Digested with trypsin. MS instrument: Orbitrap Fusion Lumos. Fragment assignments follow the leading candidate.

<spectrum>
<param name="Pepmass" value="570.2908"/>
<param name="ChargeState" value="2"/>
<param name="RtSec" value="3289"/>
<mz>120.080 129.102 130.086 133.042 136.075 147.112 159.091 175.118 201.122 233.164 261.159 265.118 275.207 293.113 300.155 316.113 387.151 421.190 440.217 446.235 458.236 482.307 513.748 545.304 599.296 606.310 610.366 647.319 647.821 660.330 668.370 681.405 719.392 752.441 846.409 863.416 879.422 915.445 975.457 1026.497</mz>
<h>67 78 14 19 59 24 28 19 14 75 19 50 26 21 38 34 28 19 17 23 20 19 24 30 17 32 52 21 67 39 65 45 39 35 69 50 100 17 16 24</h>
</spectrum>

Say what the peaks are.
120.08 = Imm-F, 129.10 = y1-H2O, 130.09 = y1-NH3, 133.04 = Imm-C(cam), 147.11 = y1, 233.16 = a2, 261.16 = b2, 275.21 = y2, 421.19 = b3, 440.22 = y7++, 513.75 = y8++, 606.31 = y5, 719.39 = y6, 879.42 = y7, 975.46 = b8-H2O, 1026.50 = y8

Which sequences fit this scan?
LFC(+57.02)LSEDKK (prob. 99%)

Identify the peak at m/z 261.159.
The peak at m/z 261.159 comes from b2, that is, the first 2 residues (LF), charge 1+.